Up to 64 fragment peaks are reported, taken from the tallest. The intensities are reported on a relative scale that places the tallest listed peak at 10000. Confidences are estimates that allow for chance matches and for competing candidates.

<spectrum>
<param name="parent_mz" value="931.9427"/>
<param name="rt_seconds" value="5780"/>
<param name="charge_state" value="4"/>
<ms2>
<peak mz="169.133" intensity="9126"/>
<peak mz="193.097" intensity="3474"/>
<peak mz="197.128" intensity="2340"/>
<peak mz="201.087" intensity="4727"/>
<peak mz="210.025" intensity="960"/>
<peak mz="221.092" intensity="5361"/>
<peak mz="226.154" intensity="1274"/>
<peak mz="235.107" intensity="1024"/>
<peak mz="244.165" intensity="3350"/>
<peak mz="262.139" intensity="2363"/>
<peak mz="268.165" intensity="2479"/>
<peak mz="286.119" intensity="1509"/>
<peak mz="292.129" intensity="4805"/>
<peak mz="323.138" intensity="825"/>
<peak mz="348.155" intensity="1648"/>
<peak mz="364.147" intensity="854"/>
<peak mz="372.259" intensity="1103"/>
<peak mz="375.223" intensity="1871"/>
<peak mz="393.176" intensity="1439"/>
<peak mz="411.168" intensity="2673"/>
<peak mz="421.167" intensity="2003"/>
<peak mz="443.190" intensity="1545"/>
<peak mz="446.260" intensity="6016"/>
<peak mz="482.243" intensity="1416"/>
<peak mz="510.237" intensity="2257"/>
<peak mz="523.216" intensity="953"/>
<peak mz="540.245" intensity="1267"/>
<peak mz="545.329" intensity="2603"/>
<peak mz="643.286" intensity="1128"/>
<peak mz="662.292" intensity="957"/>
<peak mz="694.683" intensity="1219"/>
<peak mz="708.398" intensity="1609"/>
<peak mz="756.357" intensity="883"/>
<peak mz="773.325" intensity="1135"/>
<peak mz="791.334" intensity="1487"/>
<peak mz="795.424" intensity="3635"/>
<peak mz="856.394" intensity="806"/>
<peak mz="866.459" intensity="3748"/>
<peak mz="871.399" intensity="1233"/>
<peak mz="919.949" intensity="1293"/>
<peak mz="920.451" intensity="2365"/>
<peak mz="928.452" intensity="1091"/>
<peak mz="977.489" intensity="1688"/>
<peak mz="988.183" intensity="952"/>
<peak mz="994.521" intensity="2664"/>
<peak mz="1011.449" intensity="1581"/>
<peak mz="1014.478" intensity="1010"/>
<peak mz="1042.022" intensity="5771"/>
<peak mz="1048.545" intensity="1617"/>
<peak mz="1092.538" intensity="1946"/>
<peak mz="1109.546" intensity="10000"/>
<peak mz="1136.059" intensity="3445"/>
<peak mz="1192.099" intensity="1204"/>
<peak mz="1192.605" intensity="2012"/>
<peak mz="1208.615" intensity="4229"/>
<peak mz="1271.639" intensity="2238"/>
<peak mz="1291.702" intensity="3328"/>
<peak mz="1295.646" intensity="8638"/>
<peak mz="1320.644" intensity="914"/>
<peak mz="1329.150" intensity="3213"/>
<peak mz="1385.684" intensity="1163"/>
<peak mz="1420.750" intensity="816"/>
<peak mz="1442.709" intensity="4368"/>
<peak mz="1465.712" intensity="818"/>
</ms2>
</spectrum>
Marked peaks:
244.165,y2
372.259,y3
1291.702,y11
1420.750,y12
694.683,y17+++
1192.099,y20++
411.168,b4
510.237,b5
226.154,y2-H2O
286.119,a3
482.243,a5
1192.605,y20++ isotope
Candidates:
  C[Pyro-carbamidomethyl]GIPVASQC[Carbamidomethyl]IDGTLSTPEC[Carbamidomethyl]FKEPGKMEYTLKPK 35%
Observed mass: 3723.742 Da

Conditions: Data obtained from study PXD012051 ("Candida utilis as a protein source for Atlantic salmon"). The specimen is from Salmo salar. Recorded for this sample: material: blood plasma. The peptides come from proteins digested with trypsin. MS/MS acquired on Q Exactive.